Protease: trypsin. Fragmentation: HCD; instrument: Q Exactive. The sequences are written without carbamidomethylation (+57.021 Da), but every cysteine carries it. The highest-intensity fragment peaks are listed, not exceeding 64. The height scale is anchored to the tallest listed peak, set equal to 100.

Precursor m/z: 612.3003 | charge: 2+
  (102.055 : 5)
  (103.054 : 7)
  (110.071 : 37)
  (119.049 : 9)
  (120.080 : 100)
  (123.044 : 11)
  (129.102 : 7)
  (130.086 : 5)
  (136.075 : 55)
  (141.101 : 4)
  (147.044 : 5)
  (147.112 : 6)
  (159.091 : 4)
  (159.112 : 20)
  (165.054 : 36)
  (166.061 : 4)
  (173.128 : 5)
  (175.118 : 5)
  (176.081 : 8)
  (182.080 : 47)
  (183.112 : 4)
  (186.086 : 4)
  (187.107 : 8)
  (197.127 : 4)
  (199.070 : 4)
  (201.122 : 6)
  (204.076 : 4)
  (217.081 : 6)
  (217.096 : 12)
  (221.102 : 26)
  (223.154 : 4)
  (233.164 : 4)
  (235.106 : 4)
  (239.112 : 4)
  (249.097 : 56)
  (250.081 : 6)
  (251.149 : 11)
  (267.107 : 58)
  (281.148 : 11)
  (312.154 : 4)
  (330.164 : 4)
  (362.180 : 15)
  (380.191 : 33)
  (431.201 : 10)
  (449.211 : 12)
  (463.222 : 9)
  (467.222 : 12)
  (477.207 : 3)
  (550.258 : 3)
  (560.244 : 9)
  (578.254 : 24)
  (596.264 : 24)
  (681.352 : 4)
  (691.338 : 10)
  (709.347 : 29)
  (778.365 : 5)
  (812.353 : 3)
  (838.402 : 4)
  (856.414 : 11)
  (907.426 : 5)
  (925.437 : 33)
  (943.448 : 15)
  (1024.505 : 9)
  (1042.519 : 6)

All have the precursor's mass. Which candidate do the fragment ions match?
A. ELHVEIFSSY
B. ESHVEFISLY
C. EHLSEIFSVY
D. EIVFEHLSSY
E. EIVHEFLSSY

EHLSEIFSVY (C).

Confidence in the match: 0.99
Peak annotations: a1 102.055, imm. H 110.071, imm. F 120.080, imm. Y 136.075, int SV-CO 159.112, int LS-CO 173.128, y1 182.080, int LS-H2O 183.112, int SV 187.107, int SE-H2O 199.070, int LS 201.122, int SE 217.081, int FS-H2O 217.096, int HL-CO 223.154, int FS 235.106, a2 239.112, b2-H2O 249.097, int HL 251.149, b2 267.107, y2 281.148, int LSE-H2O 312.154, int LSE 330.164, b3-H2O 362.180, b3 380.191, b4-H2O 449.211, b8-H2O++ 463.222, b4 467.222, b5-H2O 578.254, b5 596.264, a6 681.352, b6-H2O 691.338, b6 709.347, b7-H2O 838.402, b7 856.414, b8-H2O 925.437, b8 943.448, b9-H2O 1024.505, b9 1042.519